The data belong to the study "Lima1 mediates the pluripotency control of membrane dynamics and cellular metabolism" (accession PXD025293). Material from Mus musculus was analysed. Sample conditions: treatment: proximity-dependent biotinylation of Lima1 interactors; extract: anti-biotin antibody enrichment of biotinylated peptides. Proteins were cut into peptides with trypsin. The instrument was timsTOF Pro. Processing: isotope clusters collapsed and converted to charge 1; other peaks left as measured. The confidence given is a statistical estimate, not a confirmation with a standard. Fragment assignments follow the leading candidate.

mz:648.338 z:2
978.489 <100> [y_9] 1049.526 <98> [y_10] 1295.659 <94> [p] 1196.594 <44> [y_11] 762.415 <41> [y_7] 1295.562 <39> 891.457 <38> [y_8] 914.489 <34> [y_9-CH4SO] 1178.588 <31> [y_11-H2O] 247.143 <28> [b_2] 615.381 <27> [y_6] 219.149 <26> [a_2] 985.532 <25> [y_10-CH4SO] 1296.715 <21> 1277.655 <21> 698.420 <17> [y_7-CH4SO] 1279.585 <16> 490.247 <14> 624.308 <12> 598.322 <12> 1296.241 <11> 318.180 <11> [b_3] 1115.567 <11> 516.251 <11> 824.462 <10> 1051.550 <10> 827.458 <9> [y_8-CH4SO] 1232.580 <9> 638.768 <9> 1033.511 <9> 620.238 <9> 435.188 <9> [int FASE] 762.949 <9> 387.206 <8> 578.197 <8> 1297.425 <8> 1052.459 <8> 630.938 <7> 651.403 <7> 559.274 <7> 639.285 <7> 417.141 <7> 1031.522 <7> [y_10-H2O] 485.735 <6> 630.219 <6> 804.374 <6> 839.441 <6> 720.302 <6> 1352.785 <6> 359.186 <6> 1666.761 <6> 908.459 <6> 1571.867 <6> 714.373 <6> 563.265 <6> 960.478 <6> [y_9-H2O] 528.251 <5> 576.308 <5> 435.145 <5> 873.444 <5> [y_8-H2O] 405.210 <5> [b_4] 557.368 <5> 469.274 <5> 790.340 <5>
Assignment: VFASEM(ox)NAGIIK
Chance of being right: 99%
Molecular formula: C57H94N14O18S | Monoisotopic mass: 1294.6591 Da | Intensity explained: 62% | Backbone bonds with an ion: 6 of 11 | Protein match: Leucine--tRNA ligase, cytoplasmic (Lars1, Q8BMJ2) | Protein positions: 798-809 | Residues whose order the peaks leave open: N7-K12